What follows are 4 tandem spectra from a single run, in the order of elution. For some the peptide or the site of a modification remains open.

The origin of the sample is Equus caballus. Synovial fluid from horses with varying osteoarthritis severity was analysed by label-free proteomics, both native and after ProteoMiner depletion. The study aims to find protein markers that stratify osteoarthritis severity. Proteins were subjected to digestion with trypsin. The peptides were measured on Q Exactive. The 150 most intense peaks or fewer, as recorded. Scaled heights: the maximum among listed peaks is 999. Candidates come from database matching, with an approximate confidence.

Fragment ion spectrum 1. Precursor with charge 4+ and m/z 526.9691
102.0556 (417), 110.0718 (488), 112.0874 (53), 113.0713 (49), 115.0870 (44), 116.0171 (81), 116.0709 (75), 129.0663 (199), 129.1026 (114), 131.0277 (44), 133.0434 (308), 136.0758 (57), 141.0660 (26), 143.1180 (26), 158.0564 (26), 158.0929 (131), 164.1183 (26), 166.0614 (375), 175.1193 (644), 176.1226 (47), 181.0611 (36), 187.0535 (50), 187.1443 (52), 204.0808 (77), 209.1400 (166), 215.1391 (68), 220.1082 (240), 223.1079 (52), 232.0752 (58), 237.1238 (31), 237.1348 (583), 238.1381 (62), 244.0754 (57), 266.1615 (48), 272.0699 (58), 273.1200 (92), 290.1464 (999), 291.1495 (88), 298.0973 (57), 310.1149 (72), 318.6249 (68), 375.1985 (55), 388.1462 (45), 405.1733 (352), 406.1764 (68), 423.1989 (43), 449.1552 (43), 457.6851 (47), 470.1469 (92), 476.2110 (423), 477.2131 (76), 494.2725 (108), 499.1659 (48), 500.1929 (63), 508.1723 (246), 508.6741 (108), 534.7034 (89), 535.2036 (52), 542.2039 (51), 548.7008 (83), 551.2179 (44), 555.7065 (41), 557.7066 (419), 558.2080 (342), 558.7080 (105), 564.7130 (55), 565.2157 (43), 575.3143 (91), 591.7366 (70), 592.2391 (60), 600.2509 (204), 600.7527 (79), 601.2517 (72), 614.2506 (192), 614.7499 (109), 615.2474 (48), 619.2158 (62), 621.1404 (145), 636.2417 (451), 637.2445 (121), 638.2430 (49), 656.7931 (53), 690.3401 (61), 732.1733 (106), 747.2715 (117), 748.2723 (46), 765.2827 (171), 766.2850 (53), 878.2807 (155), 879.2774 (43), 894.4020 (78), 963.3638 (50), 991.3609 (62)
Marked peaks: 175.1193 y1 +R, 290.1464 y2 +D, 405.1733 y3 +D, 476.2110 y4 +A, 636.2417 y5 +C[+57.0215], 318.6249 y5++, 765.2827 y6 +E, 237.1348 b2 +VH, 494.2725 b4 +KE, 500.1929 b8++, 557.7066 b9++ +D, 614.2506 b10++ +L, 158.0929 y1-NH3, 273.1200 y2-NH3, 388.1462 y3-NH3, 619.2158 y5-NH3, 310.1149 y5-NH3++, 747.2715 y6-H2O, 548.7008 b9-H2O++, 209.1400 a2, 204.0808 internal C[+57.0215]A-CO, 232.0752 internal C[+57.0215]A, 266.1615 internal HK, 298.0973 internal C[+57.0215]H, 423.1989 internal HGDL, 470.1469 internal C[+57.0215]HGD, 102.0556 immonium E, 110.0718 immonium H, 112.0874 immonium R-NH3, 133.0434 immonium C(cam), 176.1226 y1 isotope, 238.1381 b2 isotope, 291.1495 y2 isotope, 406.1764 y3 isotope, 477.2131 y4 isotope, 558.2080 b9++ isotope, 558.7080 b9++ 2nd isotope, 614.7499 b10++ isotope, 615.2474 b10++ 2nd isotope, 637.2445 y5 isotope, 638.2430 y5 2nd isotope, 748.2723 y6-H2O isotope, 766.2850 y6 isotope
Sequence: VHKEC[+47.9847]C[+57.0215]HGDLLEC[+57.0215]ADDR (85%); else something unlisted (15%)
Precursor error: +3.1 ppm; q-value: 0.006

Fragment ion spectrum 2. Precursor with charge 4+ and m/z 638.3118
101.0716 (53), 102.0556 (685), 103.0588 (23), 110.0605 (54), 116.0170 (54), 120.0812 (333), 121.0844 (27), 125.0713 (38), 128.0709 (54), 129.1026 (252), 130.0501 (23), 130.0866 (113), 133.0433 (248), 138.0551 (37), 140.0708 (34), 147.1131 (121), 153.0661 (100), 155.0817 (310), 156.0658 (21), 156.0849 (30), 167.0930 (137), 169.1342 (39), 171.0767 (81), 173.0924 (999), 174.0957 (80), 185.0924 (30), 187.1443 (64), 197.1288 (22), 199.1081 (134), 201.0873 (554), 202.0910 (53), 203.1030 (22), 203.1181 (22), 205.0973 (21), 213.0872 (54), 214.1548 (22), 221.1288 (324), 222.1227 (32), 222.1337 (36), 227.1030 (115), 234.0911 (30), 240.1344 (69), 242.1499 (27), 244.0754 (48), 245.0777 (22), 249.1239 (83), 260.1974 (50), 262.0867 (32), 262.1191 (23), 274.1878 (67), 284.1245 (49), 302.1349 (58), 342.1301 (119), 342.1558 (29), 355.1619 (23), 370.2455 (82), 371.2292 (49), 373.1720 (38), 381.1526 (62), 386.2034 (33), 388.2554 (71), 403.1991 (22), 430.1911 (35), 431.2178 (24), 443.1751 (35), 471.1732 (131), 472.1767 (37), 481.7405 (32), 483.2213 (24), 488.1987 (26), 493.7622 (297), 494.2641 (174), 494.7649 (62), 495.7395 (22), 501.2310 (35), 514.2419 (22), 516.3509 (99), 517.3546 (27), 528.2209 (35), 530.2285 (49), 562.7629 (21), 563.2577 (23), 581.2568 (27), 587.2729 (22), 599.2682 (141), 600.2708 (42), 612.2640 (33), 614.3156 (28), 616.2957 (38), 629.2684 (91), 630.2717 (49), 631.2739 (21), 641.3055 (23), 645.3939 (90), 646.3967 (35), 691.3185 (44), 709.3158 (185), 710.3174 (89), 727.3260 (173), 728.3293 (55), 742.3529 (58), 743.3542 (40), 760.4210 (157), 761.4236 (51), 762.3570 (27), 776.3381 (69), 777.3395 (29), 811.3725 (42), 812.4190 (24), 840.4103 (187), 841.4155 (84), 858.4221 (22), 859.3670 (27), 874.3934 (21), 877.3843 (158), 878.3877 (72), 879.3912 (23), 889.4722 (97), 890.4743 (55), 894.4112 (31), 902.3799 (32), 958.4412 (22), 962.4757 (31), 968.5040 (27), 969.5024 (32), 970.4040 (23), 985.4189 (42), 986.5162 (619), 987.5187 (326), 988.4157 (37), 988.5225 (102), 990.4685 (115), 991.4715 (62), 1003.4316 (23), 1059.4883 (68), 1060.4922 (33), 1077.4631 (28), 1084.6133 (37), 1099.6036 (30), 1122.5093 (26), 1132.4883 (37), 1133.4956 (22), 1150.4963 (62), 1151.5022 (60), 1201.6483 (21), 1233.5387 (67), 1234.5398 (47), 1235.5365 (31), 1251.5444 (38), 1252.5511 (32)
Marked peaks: 147.1131 y1 +K, 260.1974 y2 +I, 388.2554 y3 +Q, 516.3509 y4 +K, 645.3939 y5 +E, 760.4210 y6 +D, 889.4722 y7 +E, 986.5162 y8 +P, 493.7622 y8++, 1099.6036 y9 +L, 201.0873 b2 +AE, 302.1349 b3 +T, 1077.4631 b9, 129.1026 y1-H2O, 130.0866 y1-NH3, 370.2455 y3-H2O, 371.2292 y3-NH3, 968.5040 y8-H2O, 284.1245 b3-H2O, 530.2285 b9-H2O++, 173.0924 a2, 342.1301 internal PED, 355.1619 internal DEK-H2O, 373.1720 internal DEK, 381.1526 internal H[+57.0215]AD, 386.2034 internal EKQ, 471.1732 internal PEDE, 501.2310 internal DEKQ, 514.2419 internal TFH[+57.0215]A, 528.2209 internal FH[+57.0215]AD, 599.2682 internal PEDEK, 727.3260 internal PEDEKQ, 101.0716 immonium Q, 102.0556 immonium E, 120.0812 immonium F, 133.0433 immonium C(cam), 103.0588 immonium E isotope, 121.0844 immonium F isotope, 174.0957 a2 isotope, 202.0910 b2 isotope, 472.1767 internal PEDE isotope, 494.2641 y8++ isotope, 494.7649 y8++ 2nd isotope, 517.3546 y4 isotope, 600.2708 internal PEDEK isotope, 646.3967 y5 isotope, 728.3293 internal PEDEKQ isotope, 761.4236 y6 isotope, 890.4743 y7 isotope, 969.5024 y8-H2O isotope, 987.5187 y8 isotope, 988.5225 y8 2nd isotope
Sequence: AETFTFH[+57.0215]ADIC[+57.0215]TLPEDEKQIK (60%); else AETFTFHAD[+57.0215]IC[+57.0215]TLPEDEKQIK (15%); else something unlisted (25%)
The fragments leave the site open.

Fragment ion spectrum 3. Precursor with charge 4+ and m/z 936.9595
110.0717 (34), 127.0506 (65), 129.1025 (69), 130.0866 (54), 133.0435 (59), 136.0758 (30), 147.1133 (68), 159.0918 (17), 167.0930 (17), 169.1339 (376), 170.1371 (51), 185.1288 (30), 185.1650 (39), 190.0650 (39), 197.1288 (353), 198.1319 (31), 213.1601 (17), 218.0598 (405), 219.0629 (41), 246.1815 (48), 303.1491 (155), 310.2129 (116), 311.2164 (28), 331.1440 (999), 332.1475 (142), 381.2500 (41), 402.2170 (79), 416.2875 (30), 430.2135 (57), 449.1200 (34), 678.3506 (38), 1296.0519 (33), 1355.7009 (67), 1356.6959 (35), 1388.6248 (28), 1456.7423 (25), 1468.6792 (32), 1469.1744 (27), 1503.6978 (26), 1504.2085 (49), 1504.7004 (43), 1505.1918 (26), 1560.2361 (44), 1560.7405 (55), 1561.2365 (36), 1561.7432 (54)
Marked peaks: 147.1133 y1 +K, 246.1815 y2 +V, 416.2875 y4 +AV, 1355.7009 y12, 678.3506 y12++, 1456.7423 y13 +T, 1503.6978 y27++, 1560.2361 y28++ +L, 218.0598 b2 +C[+57.0215]G, 331.1440 b3 +L, 430.2135 b4 +V, 129.1025 y1-H2O, 130.0866 y1-NH3, 133.0435 a1, 190.0650 a2, 303.1491 a3, 402.2170 a4, 169.1339 internal VP-CO, 185.1288 internal LA, 185.1650 internal LV-CO, 197.1288 internal VP, 213.1601 internal LV, 310.2129 internal LVP, 381.2500 internal PVLA, 110.0717 immonium H, 136.0758 immonium Y, 170.1371 internal VP-CO isotope, 198.1319 internal VP isotope, 219.0629 b2 isotope, 311.2164 internal LVP isotope, 332.1475 b3 isotope, 1356.6959 y12 isotope, 1504.2085 y27++ isotope, 1504.7004 y27++ 2nd isotope, 1505.1918 y27++ 3rd isotope, 1560.7405 y28++ isotope, 1561.2365 y28++ 2nd isotope, 1561.7432 y28++ 3rd isotope
Sequence: C[+57.0215]GLVPVLAENYETRPGSAC[+57.0215]VDTPEEGYH[+57.0215]AVAVVK (25%); else C[+57.0215]GLVPVLAENYETRPGSAC[+57.0215]VDTPE[+57.0215]EGYHAVAVVK (5%); else C[+57.0215]GLVPVLAENYETRPGSAC[+57.0215]VDTPEE[+57.0215]GYHAVAVVK (5%); else something unlisted (65%)
The fragments leave the site open.

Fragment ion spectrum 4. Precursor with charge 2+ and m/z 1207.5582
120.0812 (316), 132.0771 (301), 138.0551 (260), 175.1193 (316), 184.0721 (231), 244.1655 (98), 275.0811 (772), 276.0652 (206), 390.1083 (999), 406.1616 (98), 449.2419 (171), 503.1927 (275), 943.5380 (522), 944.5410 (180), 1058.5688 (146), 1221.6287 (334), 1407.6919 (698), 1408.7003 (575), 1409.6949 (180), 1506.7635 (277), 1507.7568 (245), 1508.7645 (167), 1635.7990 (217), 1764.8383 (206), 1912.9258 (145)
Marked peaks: 175.1193 y1 +R, 943.5380 y8, 1058.5688 y9 +D, 1221.6287 y10 +Y, 1407.6919 y12 +GE, 1506.7635 y13 +V, 1635.7990 y14 +E, 1764.8383 y15 +E, 275.0811 b2 +NC[+57.0215], 390.1083 b3 +D, 503.1927 b4 +L, 276.0652 internal C[+57.0215]D, 406.1616 internal FEE, 120.0812 immonium F, 944.5410 y8 isotope, 1408.7003 y12 isotope, 1409.6949 y12 2nd isotope, 1507.7568 y13 isotope, 1508.7645 y13 2nd isotope
Sequence: NC[+57.0215]DLFEEVGEYDFQN[-17.0265]ALIVR (50%); else NC[+57.0215]DLFEEVGEYDFQ[-17.0265]NALIVR (20%); else something unlisted (30%)
The fragments leave the site open.